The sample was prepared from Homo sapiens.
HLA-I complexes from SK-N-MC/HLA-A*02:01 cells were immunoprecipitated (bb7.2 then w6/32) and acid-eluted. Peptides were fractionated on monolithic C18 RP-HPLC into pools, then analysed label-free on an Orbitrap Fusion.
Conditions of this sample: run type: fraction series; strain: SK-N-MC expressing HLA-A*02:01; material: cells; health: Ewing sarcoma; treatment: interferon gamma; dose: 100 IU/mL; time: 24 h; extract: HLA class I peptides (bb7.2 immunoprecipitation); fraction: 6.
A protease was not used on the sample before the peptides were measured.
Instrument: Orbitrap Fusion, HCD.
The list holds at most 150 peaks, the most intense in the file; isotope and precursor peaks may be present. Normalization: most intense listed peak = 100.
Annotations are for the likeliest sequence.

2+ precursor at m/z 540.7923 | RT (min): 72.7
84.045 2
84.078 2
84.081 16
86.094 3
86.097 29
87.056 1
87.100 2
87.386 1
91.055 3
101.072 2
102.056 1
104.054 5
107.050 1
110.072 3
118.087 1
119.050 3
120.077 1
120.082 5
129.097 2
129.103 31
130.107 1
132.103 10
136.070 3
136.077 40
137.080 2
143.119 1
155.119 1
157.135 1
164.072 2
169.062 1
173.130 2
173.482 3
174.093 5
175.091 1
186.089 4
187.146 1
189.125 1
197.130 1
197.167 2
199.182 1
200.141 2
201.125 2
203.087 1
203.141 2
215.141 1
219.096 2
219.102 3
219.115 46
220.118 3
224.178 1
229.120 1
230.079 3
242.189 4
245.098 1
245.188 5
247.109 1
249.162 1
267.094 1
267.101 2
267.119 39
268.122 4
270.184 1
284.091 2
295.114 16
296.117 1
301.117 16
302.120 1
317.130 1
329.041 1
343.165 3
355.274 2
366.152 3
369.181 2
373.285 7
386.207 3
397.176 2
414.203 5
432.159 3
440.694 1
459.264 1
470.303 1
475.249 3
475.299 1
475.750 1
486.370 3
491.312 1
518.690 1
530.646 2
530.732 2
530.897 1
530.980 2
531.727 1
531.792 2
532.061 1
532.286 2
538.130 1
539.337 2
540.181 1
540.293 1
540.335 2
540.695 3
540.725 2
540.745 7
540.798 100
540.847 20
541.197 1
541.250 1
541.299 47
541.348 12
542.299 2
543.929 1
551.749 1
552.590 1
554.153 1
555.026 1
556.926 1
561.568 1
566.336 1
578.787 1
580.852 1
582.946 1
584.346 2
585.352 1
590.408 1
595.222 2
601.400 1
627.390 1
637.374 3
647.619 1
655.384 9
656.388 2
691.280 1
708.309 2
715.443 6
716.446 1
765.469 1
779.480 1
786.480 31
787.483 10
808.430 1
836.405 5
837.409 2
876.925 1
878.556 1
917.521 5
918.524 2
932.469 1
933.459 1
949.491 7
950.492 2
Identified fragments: 84.081 is imm K-NH3, 86.097 is imm L/I, 87.056 is imm N, 87.100 is imm L/I isotope, 104.054 is imm M, 132.103 is y1+, 136.077 is imm Y, 137.080 is imm Y isotope, 175.091 is int. MA-CO, 186.089 is int. AN, 201.125 is int. DL-CO, 203.087 is int. MA, 229.120 is int. DL, 230.079 is int. ND, 242.189 is int. LK, 245.188 is y2+, 267.119 is a2+, 268.122 is a2+ isotope, 295.114 is b2+, 296.117 is b2+ isotope, 301.117 is int. AND, 302.120 is int. AND isotope, 317.130 is int. MAN, 343.165 is int. NDL, 355.274 is y3-H2O+, 366.152 is b3+, 373.285 is y3+, 414.203 is int. ANDL, 432.159 is int. MAND, 459.264 is y8++, 470.303 is int. DLKL, 475.249 is b8++, 475.750 is b8++ isotope, 486.370 is y4+, 531.792 is prec-H2O++, 532.286 is prec-NH3++, 540.798 is prec++, 595.222 is b5+, 601.400 is y5+, 691.280 is b6-NH3+, 708.309 is b6+, 715.443 is y6+, 716.446 is y6+ isotope, 786.480 is y7+, 787.483 is y7+ isotope, 836.405 is b7+, 837.409 is b7+ isotope, 917.521 is y8+, 918.524 is y8+ isotope, 932.469 is b8-NH3+, 949.491 is b8+, 950.492 is b8+ isotope
Leading candidate: YMANDLKLL (confident)
Formula: C49H81N11O14S
Mass error: +1.4 ppm
Bond coverage: 8 of 8
Protein: Glutathione S-transferase kappa 1 (GSTK1, Q9Y2Q3)
Residues: 65-73
Stretches of unproven order: none